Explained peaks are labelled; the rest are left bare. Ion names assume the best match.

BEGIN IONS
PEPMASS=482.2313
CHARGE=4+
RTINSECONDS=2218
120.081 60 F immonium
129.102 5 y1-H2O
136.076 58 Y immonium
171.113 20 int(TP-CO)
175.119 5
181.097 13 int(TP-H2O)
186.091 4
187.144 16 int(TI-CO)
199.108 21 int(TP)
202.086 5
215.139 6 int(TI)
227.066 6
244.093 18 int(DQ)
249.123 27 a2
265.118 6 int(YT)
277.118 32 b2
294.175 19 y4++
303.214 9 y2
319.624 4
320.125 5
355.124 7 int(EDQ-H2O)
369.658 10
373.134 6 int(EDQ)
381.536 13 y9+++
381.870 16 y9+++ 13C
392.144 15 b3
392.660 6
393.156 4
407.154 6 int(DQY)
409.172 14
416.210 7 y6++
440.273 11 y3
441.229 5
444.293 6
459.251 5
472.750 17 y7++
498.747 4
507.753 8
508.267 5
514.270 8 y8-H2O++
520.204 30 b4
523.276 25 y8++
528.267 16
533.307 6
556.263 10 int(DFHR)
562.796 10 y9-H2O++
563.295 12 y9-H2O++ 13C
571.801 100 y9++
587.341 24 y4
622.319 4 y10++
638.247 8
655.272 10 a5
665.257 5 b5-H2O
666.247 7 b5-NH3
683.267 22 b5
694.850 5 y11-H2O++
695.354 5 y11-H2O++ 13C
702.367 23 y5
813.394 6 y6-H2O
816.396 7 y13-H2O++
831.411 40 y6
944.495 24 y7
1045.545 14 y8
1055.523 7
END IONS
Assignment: FEDQYTPTIEDFHRK - firm, 99%
Modifications: none
Chemical formula: C87H124N22O28
Explained intensity: 86%
Backbone bonds with an ion: 12 of 14
Protein's organism: Homo sapiens
Observed mass: 1924.896 Da
Order not shown by the fragments: F1-E2, R14-K15

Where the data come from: Biological source: Homo sapiens. Proteolysis: trypsin. Spectra were acquired by HCD fragmentation.